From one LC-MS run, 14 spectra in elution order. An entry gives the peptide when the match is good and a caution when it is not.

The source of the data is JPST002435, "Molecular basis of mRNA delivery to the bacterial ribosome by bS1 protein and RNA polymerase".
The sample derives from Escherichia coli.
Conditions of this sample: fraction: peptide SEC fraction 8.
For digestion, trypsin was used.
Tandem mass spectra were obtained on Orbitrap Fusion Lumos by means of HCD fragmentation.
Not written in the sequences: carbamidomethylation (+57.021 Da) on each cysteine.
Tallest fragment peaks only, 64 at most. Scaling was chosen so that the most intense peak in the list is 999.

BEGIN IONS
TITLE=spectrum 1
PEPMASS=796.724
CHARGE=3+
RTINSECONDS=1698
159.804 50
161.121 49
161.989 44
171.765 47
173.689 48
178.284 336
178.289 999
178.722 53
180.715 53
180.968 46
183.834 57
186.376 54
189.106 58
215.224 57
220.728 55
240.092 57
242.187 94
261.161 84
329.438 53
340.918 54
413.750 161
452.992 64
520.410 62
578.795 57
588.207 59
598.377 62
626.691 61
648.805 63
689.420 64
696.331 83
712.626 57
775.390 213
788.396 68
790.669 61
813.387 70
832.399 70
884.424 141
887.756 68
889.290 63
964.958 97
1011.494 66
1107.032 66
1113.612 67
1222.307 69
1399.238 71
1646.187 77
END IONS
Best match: IFAQHQPDAVM[Oxidation]HLAAESHVDR, probable
PTMs: oxidation on M11 | Protein match: dTDP-glucose 4,6-dehydratase 1 (rfbB, P37759) | Precursor neutral mass: 2387.150 Da
Annotated peaks: p-CH4SO+++ 775.390 | y8 884.424 | y17++ 964.958 | b2 261.161 | b12++ 696.331 | y7 813.387 | y15++ 832.399 | b14++ 788.396

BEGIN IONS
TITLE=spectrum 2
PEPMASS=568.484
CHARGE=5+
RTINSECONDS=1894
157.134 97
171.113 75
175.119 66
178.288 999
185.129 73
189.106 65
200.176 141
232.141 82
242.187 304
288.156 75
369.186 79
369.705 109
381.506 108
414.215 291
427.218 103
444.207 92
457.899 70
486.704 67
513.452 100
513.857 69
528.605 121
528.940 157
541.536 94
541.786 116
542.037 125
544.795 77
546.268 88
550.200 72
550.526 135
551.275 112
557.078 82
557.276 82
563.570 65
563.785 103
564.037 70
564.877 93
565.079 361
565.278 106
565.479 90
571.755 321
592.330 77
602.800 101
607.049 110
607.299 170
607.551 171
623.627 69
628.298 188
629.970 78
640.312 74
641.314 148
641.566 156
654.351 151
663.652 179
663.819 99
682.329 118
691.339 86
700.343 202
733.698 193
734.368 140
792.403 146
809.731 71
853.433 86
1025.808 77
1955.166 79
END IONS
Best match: IYHPEPLTSHSHIALCEDAANHIGR, secure
PTMs: only the fixed ones | Protein match: Ribosomal RNA small subunit methyltransferase E (rsmE, P0AGL7) | Precursor neutral mass: 2837.384 Da
Annotated peaks: p-NH3^5 565.079 | y10++ 571.755 | b3 414.215 | b12++ 700.343 | y20+++ 733.698 | y11++ 628.298 | y18+++ 663.652 | b14+++ 13C 528.940 | b14++ 792.403 | b14+++ 528.605 | y7++ 369.705 | y10+++ 381.506 | p-NH3^5 13C 565.278 | y8++ 427.218 | y12++ 663.819 | p-H2O^5 564.877 | p-NH3^5 13C2 565.479 | b12-H2O++ 691.339 | y8 853.433 | y2 232.141 | b6++ 369.186 | y17+++ 629.970 | b5 640.312 | y1 175.119

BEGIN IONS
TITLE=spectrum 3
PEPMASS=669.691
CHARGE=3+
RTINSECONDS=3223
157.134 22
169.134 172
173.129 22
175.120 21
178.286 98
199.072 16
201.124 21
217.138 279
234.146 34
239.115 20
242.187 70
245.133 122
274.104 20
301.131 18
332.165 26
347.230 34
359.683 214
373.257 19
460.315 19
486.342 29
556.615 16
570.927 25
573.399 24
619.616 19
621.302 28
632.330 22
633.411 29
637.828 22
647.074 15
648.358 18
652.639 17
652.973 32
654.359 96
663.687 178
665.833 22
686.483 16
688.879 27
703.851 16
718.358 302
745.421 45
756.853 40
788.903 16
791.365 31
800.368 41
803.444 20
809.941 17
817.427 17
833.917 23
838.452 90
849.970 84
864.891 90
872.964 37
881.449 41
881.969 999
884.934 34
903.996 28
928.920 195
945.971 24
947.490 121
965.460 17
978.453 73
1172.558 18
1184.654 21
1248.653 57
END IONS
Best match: LMSGEIKGDQDM[Oxidation]ILLLSK, secure
PTMs: oxidation on M12 | Protein match: Fumarate and nitrate reduction regulatory protein (fnr, P0A9E7) | Precursor neutral mass: 2006.051 Da
Annotated peaks: y16++ 881.969 | a2 217.138 | p-H2O+++ 663.687 | b2 245.133 | y17++ 947.490 | y15++ 838.452 | y16-CH4SO++ 849.970 | int IK 242.187 | y11 1248.653 | y13++ 745.421 | y16-H2O++ 872.964 | y2 234.146 | y3 347.230 | y12++ 688.879 | b3 332.165 | y5 573.399 | int LS-CO 173.129 | int LS 201.124 | y11-CH4SO 1184.654 | int SGE 274.104 | y4 460.315 | p-CH4SO+++ 648.358 | y14++ 809.941 | y6 686.483

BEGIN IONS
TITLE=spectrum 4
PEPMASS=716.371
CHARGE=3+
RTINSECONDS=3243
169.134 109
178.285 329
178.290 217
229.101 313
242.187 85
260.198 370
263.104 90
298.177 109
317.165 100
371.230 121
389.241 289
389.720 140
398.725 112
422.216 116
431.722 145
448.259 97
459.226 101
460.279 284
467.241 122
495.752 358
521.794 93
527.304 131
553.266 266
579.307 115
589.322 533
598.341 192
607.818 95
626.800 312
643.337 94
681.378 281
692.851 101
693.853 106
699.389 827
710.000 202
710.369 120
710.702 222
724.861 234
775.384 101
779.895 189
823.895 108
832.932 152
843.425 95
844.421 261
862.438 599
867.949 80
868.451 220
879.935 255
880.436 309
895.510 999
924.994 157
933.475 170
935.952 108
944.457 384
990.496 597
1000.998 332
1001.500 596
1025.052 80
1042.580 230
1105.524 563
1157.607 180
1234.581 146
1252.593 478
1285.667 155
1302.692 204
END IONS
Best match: no confident match
Precursor neutral mass: 2146.091 Da

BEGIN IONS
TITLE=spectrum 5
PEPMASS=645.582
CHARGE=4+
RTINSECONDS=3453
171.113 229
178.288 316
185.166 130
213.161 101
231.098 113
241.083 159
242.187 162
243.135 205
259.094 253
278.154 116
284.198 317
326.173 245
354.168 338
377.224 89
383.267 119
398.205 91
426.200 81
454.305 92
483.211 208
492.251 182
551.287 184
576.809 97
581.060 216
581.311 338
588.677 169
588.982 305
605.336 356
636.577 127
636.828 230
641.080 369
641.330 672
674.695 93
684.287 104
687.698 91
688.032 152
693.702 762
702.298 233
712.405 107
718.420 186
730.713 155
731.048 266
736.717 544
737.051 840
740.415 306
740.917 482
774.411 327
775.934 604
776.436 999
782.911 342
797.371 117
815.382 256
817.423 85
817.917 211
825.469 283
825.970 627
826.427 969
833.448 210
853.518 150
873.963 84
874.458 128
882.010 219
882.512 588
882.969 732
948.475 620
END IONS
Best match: no reliable match
Precursor neutral mass: 2578.299 Da

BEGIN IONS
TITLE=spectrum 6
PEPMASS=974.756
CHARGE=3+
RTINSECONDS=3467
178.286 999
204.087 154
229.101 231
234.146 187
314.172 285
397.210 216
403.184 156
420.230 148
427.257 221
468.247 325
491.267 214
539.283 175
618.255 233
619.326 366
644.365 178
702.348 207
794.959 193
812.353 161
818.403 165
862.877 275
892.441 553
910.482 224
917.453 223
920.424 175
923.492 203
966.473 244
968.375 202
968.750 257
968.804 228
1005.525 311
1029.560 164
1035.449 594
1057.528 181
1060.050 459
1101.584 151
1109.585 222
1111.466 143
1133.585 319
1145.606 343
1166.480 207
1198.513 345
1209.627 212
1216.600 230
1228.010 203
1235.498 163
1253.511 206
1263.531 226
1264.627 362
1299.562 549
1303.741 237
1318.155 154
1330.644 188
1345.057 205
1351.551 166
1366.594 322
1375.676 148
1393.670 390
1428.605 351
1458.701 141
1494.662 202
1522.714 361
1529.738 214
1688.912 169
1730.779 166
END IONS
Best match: DAYSFHTSQESLQETYDAM[Oxidation]YAAYSK, secure
PTMs: oxidation on M19 | Protein match: Proline--tRNA ligase (proS, Q8X8W2) | Precursor neutral mass: 2921.246 Da
Annotated peaks: y9 1035.449 | y11 1299.562 | y12 1428.605 | y10 1198.513 | y4 468.247 | b12 1366.594 | b15++ 862.877 | p-H2O+++ 968.750 | b11-H2O++ 618.255 | b22++ 1263.531 | y3 397.210 | y6 702.348 | b10 1166.480 | b11 1253.511 | b23++ 1345.057 | b21++ 1228.010 | b13 1494.662 | y2 234.146 | y5 539.283 | y8 920.424 | b11-H2O 1235.498 | b14++ 812.353

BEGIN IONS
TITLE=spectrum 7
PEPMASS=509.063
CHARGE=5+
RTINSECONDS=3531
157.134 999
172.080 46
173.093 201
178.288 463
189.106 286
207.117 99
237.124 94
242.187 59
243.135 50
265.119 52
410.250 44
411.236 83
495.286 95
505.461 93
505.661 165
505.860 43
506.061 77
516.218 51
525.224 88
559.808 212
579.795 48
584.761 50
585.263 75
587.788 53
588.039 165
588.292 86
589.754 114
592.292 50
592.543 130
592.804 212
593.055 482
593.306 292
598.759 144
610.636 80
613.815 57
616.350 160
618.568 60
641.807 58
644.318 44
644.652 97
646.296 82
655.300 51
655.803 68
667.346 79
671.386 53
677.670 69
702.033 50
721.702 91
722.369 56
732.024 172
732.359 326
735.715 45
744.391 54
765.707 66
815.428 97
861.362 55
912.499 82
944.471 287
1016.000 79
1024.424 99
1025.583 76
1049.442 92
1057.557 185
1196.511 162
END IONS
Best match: unassigned
Precursor neutral mass: 2540.279 Da

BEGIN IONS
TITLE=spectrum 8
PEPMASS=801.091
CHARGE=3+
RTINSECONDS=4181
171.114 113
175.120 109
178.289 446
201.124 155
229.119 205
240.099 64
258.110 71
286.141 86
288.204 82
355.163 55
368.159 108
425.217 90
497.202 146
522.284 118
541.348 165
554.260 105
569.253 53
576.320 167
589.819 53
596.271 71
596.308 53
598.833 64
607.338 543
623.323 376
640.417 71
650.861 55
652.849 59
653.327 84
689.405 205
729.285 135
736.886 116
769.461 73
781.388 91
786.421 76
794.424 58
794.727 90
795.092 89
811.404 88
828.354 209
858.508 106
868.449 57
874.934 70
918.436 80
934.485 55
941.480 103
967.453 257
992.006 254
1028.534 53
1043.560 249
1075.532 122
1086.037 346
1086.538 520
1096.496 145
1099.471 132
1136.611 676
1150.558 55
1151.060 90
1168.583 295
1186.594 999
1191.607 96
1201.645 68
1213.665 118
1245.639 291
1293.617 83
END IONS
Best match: RGDYSPELFLDLHGLTQLQAK, uncertain
Precursor neutral mass: 2400.251 Da
Annotated peaks: y19-NH3++ 13C 1086.538 | y19-NH3++ 1086.037 | y2-NH3 201.124 | y8 858.508 | p-H2O+++ 795.092 | b11 1293.617 | b8 918.436 | b18++ 1028.534
Likely interfering peptide: KATIVNAGSSDFLEGEQVEYSR [z=3] - y1 175.120 | y3 425.217 | y4 554.260 | y5 653.327 | y6 781.388 | y8 967.453 | y9 1096.496 | b12 1191.607

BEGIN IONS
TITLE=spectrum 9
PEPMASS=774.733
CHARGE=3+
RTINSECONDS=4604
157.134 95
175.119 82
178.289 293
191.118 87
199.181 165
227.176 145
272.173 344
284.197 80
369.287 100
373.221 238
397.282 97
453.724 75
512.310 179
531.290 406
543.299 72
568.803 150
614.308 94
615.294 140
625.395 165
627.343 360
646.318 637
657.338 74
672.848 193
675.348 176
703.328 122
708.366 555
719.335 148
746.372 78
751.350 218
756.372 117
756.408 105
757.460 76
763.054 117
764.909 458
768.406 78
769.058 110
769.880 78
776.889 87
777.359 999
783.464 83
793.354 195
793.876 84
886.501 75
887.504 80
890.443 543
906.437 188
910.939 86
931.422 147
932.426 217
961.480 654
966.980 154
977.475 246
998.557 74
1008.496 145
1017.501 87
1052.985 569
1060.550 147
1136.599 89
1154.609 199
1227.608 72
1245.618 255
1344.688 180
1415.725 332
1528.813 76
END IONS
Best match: none found
Precursor neutral mass: 2321.177 Da

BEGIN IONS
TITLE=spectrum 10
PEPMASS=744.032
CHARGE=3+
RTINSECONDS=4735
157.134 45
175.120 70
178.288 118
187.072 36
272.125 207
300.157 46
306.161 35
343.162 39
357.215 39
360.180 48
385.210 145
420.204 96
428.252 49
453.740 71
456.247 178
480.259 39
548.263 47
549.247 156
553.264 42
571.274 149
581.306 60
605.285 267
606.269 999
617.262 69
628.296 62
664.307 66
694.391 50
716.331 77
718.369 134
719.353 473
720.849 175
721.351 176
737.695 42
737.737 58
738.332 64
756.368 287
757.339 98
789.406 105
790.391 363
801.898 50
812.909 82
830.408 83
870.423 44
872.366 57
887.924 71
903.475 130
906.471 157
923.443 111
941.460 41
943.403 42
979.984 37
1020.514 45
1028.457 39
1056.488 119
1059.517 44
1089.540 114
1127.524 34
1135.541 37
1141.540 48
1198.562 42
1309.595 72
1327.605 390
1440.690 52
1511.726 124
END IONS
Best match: unidentified
Precursor neutral mass: 2229.074 Da
Seems to contain ions of: GDVLADGPSTDLGELALGQNMR [z=3] - y1 175.120 | b3 272.125 | y2 306.161 | b4 385.210 | y3 420.204 | b5 456.247 | y4 548.263 | b6 571.274 | y5 605.285 | b7 628.296 | y6 718.369 | y7 789.406 | b11 1028.457 | b12 1141.540 | b13 1198.562 | b14 1327.605 | b15 1440.690 | b16 1511.726

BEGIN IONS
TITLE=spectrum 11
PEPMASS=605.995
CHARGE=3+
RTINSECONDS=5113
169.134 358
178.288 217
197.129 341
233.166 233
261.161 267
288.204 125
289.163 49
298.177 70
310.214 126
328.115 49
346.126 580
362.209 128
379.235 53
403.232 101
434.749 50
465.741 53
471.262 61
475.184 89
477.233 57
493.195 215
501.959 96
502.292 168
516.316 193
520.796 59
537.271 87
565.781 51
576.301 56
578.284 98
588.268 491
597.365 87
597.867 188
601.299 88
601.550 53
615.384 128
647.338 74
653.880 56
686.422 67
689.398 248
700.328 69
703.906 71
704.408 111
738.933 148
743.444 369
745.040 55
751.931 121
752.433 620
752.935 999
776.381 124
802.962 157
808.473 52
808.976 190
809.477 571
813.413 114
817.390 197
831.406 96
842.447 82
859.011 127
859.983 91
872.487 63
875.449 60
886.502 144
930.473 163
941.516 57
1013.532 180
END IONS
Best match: [Acetyl]-MNKEILAVVEAVSNEK, probable
PTMs: acetylation on the N-terminus | Protein match: Transcription termination/antitermination protein NusA (nusA, P0AFF8) | Precursor neutral mass: 1814.963 Da
Annotated peaks: y7 776.381 | b7 842.447 | y6 647.338 | b8++ 471.262 | y8 875.449 | b9++ 520.796 | y4 477.233 | b8 941.516 | y5 576.301

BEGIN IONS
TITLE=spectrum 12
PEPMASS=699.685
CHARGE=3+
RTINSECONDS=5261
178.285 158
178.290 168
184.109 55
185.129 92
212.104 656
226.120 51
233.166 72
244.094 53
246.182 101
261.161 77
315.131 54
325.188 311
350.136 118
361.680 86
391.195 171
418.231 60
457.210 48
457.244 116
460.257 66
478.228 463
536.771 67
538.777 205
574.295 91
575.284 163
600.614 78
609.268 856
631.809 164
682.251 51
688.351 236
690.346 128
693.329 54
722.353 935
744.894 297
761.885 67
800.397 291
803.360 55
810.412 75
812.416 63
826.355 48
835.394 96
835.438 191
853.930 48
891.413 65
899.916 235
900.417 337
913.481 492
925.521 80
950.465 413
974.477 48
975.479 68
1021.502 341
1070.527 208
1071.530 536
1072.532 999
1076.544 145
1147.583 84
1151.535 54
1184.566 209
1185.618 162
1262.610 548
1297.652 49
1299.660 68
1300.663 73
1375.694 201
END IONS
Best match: LFAQDPQLYADIIMSSER, secure
PTMs: none | Protein match: T-protein (tyrA, P07023) | Precursor neutral mass: 2096.033 Da
Annotated peaks: y6 722.353 | y5 609.268 | b11 1262.610 | b8 913.481 | y4 478.228 | y8 950.465 | y9 1021.502 | b7 800.397 | y10 1184.566 | b12 1375.694 | y7 835.438 | y3 391.195 | b5 575.284 | b9 1076.544 | int YAD 350.136 | y6++ 361.680 | b10 1147.583 | b2 261.161 | a2 233.166 | y13++ 761.885 | b4 460.257 | int AQD 315.131 | int QD 244.094 | int PQ 226.120 | y11 1297.652

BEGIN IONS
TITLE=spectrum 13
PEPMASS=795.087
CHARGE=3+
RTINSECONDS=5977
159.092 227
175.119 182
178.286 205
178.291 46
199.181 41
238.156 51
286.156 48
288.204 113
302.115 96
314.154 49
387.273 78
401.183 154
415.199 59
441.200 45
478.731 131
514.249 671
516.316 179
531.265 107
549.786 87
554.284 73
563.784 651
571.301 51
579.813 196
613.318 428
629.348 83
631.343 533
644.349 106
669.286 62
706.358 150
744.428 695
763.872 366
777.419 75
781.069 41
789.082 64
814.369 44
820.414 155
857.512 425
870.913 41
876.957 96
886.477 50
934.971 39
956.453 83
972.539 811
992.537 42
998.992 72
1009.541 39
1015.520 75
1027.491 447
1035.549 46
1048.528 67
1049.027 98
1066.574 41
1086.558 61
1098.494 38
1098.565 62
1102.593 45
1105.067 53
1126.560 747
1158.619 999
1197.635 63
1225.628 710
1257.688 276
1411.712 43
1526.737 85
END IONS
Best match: [Acetyl]-MHITYDLPVIADDIIEAKQR, outside chance or [Acetyl]-MHITYDLPVAIDDIIEAKQR, outside chance
Precursor neutral mass: 2382.239 Da
Annotated peaks, taking the likeliest candidate: y10 1158.619 | y8 972.539 | b10 1225.628 | y6 744.428 | y5 631.343 | b10++ 613.318 | y7 857.512 | b13++ 763.872 | y10++ 579.813 | y1 175.119 | b14++ 820.414 | b12++ 706.358 | b15++ 876.957 | b13 1526.737 | p-H2O+++ 789.082 | a10 1197.635 | b19++ 1105.067 | y10-NH3++ 571.301 | y2-NH3 286.156 | b12 1411.712

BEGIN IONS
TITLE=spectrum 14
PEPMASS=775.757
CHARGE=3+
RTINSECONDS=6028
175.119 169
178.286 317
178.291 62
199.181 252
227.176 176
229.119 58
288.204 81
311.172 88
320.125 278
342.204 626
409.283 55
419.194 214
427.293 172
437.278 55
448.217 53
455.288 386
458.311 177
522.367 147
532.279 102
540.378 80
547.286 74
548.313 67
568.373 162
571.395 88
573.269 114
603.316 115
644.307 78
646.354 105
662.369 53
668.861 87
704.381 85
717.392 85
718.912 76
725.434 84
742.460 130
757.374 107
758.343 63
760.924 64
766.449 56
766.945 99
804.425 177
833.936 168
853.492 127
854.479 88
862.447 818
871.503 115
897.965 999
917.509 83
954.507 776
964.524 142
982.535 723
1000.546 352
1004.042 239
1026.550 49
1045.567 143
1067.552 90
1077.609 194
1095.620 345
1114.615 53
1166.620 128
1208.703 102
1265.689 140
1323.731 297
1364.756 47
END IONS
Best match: no confident match
Precursor neutral mass: 2324.249 Da
Seems to contain ions of: DGFVIAGGGGMVVVEELEHALAR [z=3] - y1 175.119 | b3 320.125 | b4 419.194 | b5 532.279 | b6 603.316 | y9 1067.552 | y10 1166.620 | y11 1265.689 | y12 1364.756